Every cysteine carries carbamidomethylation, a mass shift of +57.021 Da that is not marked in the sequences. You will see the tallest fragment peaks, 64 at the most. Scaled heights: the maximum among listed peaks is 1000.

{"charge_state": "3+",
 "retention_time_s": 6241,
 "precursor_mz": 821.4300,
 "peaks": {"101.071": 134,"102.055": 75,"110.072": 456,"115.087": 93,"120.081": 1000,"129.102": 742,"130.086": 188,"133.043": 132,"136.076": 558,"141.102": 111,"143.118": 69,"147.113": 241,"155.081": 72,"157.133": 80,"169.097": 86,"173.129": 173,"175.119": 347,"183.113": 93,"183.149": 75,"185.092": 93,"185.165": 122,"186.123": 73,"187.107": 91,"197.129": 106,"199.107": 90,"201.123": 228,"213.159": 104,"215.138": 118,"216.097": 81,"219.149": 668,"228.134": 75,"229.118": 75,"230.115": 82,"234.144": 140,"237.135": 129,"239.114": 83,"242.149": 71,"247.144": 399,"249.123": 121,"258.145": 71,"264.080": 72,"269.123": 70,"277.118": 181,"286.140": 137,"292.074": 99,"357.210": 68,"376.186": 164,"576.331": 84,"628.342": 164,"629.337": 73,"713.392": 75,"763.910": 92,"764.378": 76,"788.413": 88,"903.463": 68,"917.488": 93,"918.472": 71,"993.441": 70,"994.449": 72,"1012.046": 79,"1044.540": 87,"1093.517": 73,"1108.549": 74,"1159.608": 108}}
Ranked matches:
1. VFELM(+15.99)TSLHTKLEGFHTQISK [90%]
Modifications: oxidation on M5
Chemical formula: C111H176N28O33S
Mass error: +0.3 ppm
Intensity explained: 46%
Backbone bonds with an ion: 8 of 20
From protein: Proteasome activator complex subunit 1 (PSME1, Q06323)
Protein's organism: Homo sapiens
Fragment annotation: [(147.113, "y1"), (234.144, "y2"), (576.331, "y5"), (713.392, "y6"), (917.488, "y8"), (1159.608, "y10"), (247.144, "b2"), (376.186, "b3"), (129.102, "y1-H2O"), (130.086, "y1-NH3"), (219.149, "a2"), (101.071, "imm(Q)"), (102.055, "imm(E)"), (110.072, "imm(H)"), (120.081, "imm(F)")]

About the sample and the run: Species sampled: Homo sapiens. Conditions of this sample: material: peripheral blood mononuclear cells; treatment: untreated control; extract: cytoplasmic proteins; method: LC-MS/MS, Q Exactive. Proteolysis was carried out with trypsin. Precursors were fragmented using HCD.